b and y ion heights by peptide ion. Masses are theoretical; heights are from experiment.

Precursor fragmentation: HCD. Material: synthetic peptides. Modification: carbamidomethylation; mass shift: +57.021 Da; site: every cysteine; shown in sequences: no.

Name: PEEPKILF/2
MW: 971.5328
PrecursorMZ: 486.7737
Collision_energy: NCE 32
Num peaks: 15
166.086 759 y1
227.103 999 b2
279.170 539 y2
291.150 60 b5 2+
347.692 390 b6 2+
356.145 719 b3
404.234 380 b7 2+
453.198 70 b4
520.349 100 y4
581.293 400 b5
617.402 529 y5
694.377 569 b6
746.445 140 y6
807.461 170 b7
875.487 160 y7

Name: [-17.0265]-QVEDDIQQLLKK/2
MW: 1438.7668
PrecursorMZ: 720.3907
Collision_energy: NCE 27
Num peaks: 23
147.113 509 y1
211.108 200 b2
275.208 669 y2
340.150 330 b3
388.292 400 y3
435.792 240 y7 2+
455.177 190 b4
493.306 809 y8 2+
501.376 260 y4
550.819 599 y9 2+
570.204 999 b5
615.340 599 y10 2+
629.434 440 y5
664.875 50 y11 2+
683.288 599 b6
757.493 849 y6
811.347 120 b7
870.577 430 y7
939.405 320 b8
985.604 280 y8
1052.490 589 b9
1100.631 310 y9
1165.573 90 b10

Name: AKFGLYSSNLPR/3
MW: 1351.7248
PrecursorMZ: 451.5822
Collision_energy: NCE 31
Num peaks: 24
136.589 40 y2 2+
175.119 220 y1
193.132 20 y3 2+
200.139 220 b2
250.153 10 y4 2+
272.172 929 y2
293.669 40 y5 2+
337.185 30 y6 2+
340.692 20 b6 2+
347.208 40 b3
384.208 20 b7 2+
385.256 480 y3
404.229 30 b4
499.299 959 y4
517.313 380 b5
586.331 929 y5
641.351 30 y11 2+
673.363 999 y6
680.377 180 b6
767.409 60 b7
836.426 150 y7
854.441 30 b8
968.484 90 b9
1006.532 30 y9

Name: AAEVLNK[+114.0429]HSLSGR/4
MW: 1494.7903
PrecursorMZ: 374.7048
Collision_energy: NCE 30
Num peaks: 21
143.081 490 b2
175.119 150 y1
232.140 100 y2
272.124 150 b3
319.172 500 y3
328.677 240 y6 2+
371.193 40 b4
375.876 50 y9 3+
393.216 50 b10 3+
408.898 20 y10 3+
432.257 290 y4
441.233 60 b12 3+
449.746 460 y7 2+
506.768 569 y8 2+
519.289 969 y5
563.310 829 y9 2+
612.844 340 y10 2+
656.347 999 y6
677.365 70 y11 2+
898.485 130 y7
1012.528 90 y8

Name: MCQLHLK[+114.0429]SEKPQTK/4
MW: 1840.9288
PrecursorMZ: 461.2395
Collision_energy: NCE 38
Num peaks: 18
147.113 220 y1
237.140 110 y4 2+
248.160 380 y2
292.078 80 b2
376.219 80 y3
409.224 60 y7 2+
420.137 40 b3
437.246 90 y10 3+
473.272 999 y4
530.293 130 y8 2+
586.835 120 y9 2+
601.367 150 y5
655.365 260 y10 2+
711.907 70 y11 2+
730.409 90 y6
817.441 330 y7
1059.579 110 y8
1172.663 70 y9

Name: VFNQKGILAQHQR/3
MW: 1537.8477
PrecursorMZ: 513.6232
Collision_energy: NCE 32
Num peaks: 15
175.119 999 y1
247.144 291 b2
303.178 229 y2
320.170 291 y5 2+
376.712 208 y6 2+
440.236 708 y3
461.764 125 y8 2+
525.812 250 y9 2+
568.295 479 y4
639.332 812 y5
646.863 583 y11 2+
720.397 416 y12 2+
752.416 312 y6
787.446 146 b7
922.522 375 y8

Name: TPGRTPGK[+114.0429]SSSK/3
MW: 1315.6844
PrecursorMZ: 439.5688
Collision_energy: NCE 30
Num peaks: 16
147.113 73 y1
199.108 29 b2
206.619 29 b4 2+
234.145 59 y2
321.177 29 y3
402.714 44 y7 2+
408.209 103 y4
412.230 29 b4
513.278 29 b5
531.289 88 y9 2+
559.799 793 y10 2+
608.326 999 y11 2+
650.347 29 y5
707.368 44 y6
804.421 44 y7
905.469 29 y8

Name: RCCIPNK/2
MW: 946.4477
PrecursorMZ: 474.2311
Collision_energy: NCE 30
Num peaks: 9
147.113 500 y1
261.156 70 y2
295.631 30 b4 2+
358.208 360 y3
477.170 240 b3
590.254 999 b4
687.307 40 b5
791.354 30 y6
801.349 320 b6

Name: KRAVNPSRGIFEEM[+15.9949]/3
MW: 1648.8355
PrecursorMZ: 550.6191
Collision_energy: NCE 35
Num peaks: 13
166.053 999 y1
285.203 30 b2
295.096 70 y2
333.706 10 b6 2+
377.222 20 b7 2+
455.272 70 b8 2+
483.783 100 b9 2+
540.325 230 b10 2+
541.253 20 y9 2+
569.352 90 b5
613.859 310 b11 2+
678.381 719 b12 2+
742.902 509 b13 2+

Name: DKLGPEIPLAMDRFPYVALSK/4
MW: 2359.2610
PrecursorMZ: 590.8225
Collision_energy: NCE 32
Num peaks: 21
147.113 189 y1
234.145 243 y2
244.129 54 b2
320.669 54 b6 2+
347.229 81 y3
357.213 54 b3
414.235 54 b4
418.266 108 y4
425.737 27 b8 2+
511.287 54 b5
517.334 27 y5
536.625 648 y14 3+
598.327 81 y10 2+
615.319 27 b16 3+
640.330 675 b6
663.847 216 y11 2+
699.366 810 y12 2+
753.414 432 b7
755.908 486 y13 2+
777.451 54 y7
804.434 999 y14 2+